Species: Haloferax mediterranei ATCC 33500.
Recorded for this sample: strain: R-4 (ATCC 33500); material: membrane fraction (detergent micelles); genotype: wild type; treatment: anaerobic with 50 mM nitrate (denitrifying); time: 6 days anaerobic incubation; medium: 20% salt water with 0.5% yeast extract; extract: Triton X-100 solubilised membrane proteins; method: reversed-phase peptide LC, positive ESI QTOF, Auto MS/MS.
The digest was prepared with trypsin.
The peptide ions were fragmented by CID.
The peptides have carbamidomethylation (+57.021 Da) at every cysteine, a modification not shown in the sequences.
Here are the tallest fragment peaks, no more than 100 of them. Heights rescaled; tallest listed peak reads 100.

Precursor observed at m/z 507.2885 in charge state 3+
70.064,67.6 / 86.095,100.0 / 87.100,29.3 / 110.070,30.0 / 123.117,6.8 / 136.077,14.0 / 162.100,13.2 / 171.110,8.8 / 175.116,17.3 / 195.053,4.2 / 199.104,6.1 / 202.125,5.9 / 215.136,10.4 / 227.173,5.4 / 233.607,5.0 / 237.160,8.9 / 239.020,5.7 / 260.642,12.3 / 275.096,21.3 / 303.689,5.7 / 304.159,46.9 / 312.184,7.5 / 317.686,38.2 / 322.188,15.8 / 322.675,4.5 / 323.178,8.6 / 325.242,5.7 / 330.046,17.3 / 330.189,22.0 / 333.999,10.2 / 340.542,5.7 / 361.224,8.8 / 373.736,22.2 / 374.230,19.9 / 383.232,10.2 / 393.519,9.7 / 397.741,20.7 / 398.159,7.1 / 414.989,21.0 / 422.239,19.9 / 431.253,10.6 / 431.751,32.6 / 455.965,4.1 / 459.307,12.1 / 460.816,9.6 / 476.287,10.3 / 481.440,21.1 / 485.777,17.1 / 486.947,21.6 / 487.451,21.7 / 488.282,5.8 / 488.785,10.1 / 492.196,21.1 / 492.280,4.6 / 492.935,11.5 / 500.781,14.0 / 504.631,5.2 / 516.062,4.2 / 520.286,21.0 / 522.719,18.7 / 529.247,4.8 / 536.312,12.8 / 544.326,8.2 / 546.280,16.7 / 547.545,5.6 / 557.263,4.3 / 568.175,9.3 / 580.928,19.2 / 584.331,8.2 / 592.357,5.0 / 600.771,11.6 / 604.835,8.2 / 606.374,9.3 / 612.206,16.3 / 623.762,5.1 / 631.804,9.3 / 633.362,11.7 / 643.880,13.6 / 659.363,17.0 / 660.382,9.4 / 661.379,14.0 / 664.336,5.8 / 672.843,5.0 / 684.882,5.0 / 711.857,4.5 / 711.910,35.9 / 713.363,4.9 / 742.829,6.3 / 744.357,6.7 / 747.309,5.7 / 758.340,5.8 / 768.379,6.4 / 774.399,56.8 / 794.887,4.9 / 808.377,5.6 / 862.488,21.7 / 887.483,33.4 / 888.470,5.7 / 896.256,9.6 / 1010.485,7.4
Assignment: PTLAHLIDLLEER
Confidence: 0.99
Modified residues: none
Chemical formula: C68H114N18O21
Error: +2.0 ppm
Explained intensity: 43%
Cleavages seen: 12 of 12
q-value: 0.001
Source protein: SAM-dependent methyltransferase (HFX_1144, I3R3Q0)
Location: 26-38
Observed mass: 1518.844 Da
Ion assignments:
mz,ion
175.116,y1
304.159,y2
546.280,y4
659.363,y5
330.189,y5++
774.399,y6
887.483,y7
500.781,y8++
604.835,y10++
661.379,y11++
711.910,y12++
383.232,b4
520.286,b5
633.362,b6
373.736,b7++
431.253,b8++
544.326,b10++
492.280,y8-NH3++
422.239,b8-H2O++
171.110,a2
227.173,internal LI
322.188,internal LAH
70.064,Imm-P
86.095,Imm-L/I
110.070,Imm-H